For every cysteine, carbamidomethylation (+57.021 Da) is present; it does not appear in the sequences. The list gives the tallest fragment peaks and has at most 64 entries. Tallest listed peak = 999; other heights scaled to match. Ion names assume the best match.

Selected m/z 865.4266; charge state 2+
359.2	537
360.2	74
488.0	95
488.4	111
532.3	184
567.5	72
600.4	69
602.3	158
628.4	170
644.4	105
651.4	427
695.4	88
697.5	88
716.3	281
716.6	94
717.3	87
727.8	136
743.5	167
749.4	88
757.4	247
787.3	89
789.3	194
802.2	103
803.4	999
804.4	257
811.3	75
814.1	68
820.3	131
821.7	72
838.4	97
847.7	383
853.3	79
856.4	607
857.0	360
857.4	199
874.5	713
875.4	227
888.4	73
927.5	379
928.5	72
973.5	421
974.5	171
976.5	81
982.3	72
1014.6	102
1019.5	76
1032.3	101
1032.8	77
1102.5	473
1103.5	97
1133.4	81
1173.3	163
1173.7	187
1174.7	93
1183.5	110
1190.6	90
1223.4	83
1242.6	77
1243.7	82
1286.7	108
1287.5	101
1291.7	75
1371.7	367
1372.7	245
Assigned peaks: y3 +PSR at 359.2 | y4 +E at 488.4 | y5 +N at 602.3 | y6 +N at 716.3 | y7 +S at 803.4 | y8 +A at 874.5 | y9 +V at 973.5 | y10 +E at 1102.5 | y11 +A at 1173.7 | y12 +L at 1286.7 | b6 at 628.4 | b7 +E at 757.4 | b9 +VA at 927.5 | b10 +S at 1014.6 | b12 +NN at 1242.6 | b13 +E at 1371.7 | y14-H2O++ at 743.5 | b8-H2O at 838.4 | a6 at 600.4 | precursor-H2O++ at 856.4 | y3 iso1 at 360.2 | y7 iso1 at 804.4 | y8 iso1 at 875.4 | b9 iso1 at 928.5 | y9 iso1 at 974.5 | y10 iso1 at 1103.5 | y11 iso1 at 1174.7 | b13 iso1 at 1372.7
Candidate peptides:
* LLGCLAEVASNNEPSR (0.99)
Elemental formula: C71H120N22O26S | Precursor mass error: -4.5 ppm | Explained intensity: 63% | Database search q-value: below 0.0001 | Source protein: Cysteinyl-tRNA ligase anticodon binding domain-containing protein (AB1Y20_007417, A0AB34IW13) | Position in protein: 118-133 | Protein's organism: Prymnesium parvum | Precursor neutral mass: 1728.839 Da | Order taken from the database: L1-C4, P14-R16

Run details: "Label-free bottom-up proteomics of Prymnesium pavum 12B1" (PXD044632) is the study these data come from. The sample is from Prymnesium parvum. Recorded for this sample: strain: 12B1; material: lyophilized cell pellet; extract: tryptic peptides (urea/SDS lysate). Digest: trypsin. Precursors were fragmented using CID; instrument: Orbitrap Fusion. Fragment m/z values are accurate only to about 0.5.